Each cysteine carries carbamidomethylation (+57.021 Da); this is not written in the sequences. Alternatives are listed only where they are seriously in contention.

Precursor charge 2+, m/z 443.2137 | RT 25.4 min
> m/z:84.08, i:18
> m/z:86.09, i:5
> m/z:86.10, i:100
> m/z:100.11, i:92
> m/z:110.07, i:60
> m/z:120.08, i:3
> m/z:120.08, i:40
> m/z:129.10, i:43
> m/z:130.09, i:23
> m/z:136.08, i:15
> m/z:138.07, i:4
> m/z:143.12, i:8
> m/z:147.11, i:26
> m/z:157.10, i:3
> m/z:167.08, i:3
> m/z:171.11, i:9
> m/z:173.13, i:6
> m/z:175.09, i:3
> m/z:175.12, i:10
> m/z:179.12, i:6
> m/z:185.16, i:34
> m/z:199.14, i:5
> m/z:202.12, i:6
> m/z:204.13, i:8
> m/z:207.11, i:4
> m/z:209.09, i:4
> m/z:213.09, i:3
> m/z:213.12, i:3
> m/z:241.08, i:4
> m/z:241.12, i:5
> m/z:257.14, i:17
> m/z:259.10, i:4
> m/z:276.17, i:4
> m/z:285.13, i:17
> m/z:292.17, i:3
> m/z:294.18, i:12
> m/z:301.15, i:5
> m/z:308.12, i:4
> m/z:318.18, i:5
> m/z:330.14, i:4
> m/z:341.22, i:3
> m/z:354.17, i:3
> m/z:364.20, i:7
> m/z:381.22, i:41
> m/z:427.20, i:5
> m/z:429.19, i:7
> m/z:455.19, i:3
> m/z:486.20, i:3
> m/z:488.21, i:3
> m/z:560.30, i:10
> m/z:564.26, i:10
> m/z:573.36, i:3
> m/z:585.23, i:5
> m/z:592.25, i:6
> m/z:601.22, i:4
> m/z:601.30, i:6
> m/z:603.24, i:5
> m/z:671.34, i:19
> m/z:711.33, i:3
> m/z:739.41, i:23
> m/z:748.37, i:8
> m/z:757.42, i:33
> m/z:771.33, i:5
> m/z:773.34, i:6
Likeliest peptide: HFSGYFK, probability 90%
Formula: C44H56N10O10; Monoisotopic mass: 884.4181 Da; Bond coverage: 5 of 6; Observed mass: 884.413 Da; Order taken from the database: S3-G4
Ion assignments: 110.07: H immonium, 129.10: y1-H2O, 120.08: F immonium, 147.11: y1, 130.09: y1-NH3, 84.08: K-NH3 immonium, 257.14: a2, 285.13: b2, 136.08: Y immonium, 294.18: y2, 564.26: a5, 748.37: y6, 429.19: b4, 592.25: b5, 601.30: y5, 301.15: y5++, 308.12: int SGY, 276.17: y2-H2O, 455.19: int FSGY

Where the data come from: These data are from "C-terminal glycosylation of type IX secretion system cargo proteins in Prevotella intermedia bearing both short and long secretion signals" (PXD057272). The biological source of the sample is Prevotella intermedia ATCC 25611 = DSM 20706. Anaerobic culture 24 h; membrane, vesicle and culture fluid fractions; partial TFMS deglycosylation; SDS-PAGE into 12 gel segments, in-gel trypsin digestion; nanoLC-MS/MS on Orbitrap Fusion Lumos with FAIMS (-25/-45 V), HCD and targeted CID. Recorded for this sample: strain: ATCC 25611; medium: brain-heart infusion and tryptic soy broth with hemin, vitamin K and cysteine; time: 24 h growth. The peptides come from proteins digested with trypsin. These spectra were measured on Orbitrap Fusion Lumos.